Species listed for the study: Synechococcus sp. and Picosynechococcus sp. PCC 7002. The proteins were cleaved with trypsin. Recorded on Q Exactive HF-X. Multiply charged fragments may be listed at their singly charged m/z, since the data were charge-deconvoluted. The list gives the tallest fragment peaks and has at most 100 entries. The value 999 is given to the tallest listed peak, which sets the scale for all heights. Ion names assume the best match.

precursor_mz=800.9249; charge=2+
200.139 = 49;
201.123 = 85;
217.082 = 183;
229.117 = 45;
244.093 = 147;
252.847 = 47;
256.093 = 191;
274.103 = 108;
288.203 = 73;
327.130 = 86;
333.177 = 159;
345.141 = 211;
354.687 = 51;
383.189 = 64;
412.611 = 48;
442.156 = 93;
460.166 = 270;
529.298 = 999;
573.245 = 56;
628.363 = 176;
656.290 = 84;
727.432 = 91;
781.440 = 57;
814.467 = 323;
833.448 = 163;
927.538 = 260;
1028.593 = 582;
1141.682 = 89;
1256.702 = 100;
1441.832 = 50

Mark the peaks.
y3 = 333.177, y5 = 529.298, y6 = 628.363, y7 = 727.432, y8 = 814.467, y9 = 927.538, y10 = 1028.593, y11 = 1141.682, y12 = 1256.702, b2 = 217.082, b3 = 274.103, b4 = 345.141, b5 = 460.166, b6 = 573.245, b3-H2O = 256.093, b4-H2O = 327.130, b5-H2O = 442.156, b7-H2O = 656.290, LS internal = 201.123, DI internal = 229.117, GAD internal = 244.093, PVGE internal = 383.189

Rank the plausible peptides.
DTGADITLSVVPVGEK
Conf.: confident, 99%

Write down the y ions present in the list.
y3, y5, y6, y7, y8, y9, y10, y11 and y12.

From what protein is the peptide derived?
Glucose-1-phosphate adenylyltransferase (glgC, B1XLF1, Picosynechococcus sp.), residues 141 to 156.